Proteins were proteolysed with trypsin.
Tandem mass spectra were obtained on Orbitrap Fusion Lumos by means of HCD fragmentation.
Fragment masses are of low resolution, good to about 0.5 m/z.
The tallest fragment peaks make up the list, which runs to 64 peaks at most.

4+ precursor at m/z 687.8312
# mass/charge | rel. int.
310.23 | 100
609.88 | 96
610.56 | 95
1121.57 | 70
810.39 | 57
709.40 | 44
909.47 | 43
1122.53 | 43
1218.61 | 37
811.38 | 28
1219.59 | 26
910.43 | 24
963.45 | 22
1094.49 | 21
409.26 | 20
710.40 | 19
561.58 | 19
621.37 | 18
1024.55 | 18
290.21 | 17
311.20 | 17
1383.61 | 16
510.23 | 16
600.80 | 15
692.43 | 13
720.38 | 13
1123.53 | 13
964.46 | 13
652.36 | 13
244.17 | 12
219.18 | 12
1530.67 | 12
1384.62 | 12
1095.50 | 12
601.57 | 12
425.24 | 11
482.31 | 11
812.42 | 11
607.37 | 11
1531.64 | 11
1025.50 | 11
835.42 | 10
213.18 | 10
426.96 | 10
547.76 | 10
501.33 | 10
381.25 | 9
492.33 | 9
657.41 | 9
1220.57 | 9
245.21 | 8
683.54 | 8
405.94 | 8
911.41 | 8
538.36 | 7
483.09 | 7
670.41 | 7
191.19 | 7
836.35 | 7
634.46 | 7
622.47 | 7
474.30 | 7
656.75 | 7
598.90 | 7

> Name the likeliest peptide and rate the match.
FSKEEVDQMFAAFPPDVTGNLDYK
ID confidence: fairly high

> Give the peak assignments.
y3(2+) 213.18
y2 310.23
y7(2+) 405.94
y3 425.24
b4-H2O 474.30
b8(2+) 482.31
b4 492.33
y4 538.36
b9(2+) 547.76
y10(2+) 561.58
y11(2+) 609.88
b5 or b10(2+) 621.37
y5-H2O 634.46
y5 652.36
b11(2+) 656.75
y6 709.40
y6+i 710.40
b6 720.38
y7 810.39
y7+i 811.38
b7 835.42
b7+i 836.35
y8 909.47
y8+i 910.43
b8 963.45
b8+i 964.46
y9 1024.55
y9+i 1025.50
b9 1094.49
b9+i 1095.50
y10 1121.57
y10+i 1122.53
y11 1218.61
y11+i 1219.59
b12 1383.61
b12+i 1384.62
b13 1530.67
b13+i 1531.64

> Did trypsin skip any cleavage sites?
1 left uncut: after K3.

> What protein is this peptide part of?
Myosin regulatory light chain 2, ventricular/cardiac muscle isoform (MYL2, P10916), residues 130 to 153.